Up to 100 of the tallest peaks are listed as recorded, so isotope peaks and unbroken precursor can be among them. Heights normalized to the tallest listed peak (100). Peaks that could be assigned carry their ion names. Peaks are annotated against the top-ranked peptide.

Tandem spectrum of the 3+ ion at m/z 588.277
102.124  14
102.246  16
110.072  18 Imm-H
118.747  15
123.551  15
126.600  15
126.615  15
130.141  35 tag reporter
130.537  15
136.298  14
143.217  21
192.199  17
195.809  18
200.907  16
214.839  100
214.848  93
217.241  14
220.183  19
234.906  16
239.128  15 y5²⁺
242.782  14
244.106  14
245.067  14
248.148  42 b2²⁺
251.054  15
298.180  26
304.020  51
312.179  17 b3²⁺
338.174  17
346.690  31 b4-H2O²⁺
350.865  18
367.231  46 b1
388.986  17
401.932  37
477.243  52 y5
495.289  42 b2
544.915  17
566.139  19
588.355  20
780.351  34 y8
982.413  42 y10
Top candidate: [TMT6plex]-HQQSADSSTDSGTGR
Reliability: 90%
Modifications: a TMT 6/10/11-plex tag on the N-terminus | Calculated mass: 1761.8081 Da | Explained intensity: 34% | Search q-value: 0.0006 | Organism: Homo sapiens | Residues the ladder does not order: S4-A5, D6-S7, S8-D10, S11-R15

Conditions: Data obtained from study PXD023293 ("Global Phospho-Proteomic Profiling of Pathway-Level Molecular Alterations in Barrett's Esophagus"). Organism of origin: Homo sapiens. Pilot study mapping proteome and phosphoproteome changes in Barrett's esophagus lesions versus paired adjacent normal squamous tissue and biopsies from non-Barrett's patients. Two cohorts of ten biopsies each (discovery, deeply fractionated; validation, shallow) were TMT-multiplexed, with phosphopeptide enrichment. Sample details: material: esophageal biopsy; multiplexed: Barrett's esophagus, paired adjacent normal and non-Barrett's control biopsies. Protease for the digest: trypsin. The measurements were made on Q Exactive HF-X. These are deconvoluted peaks, so an ion of higher charge, the precursor included, can appear at its 1+ m/z.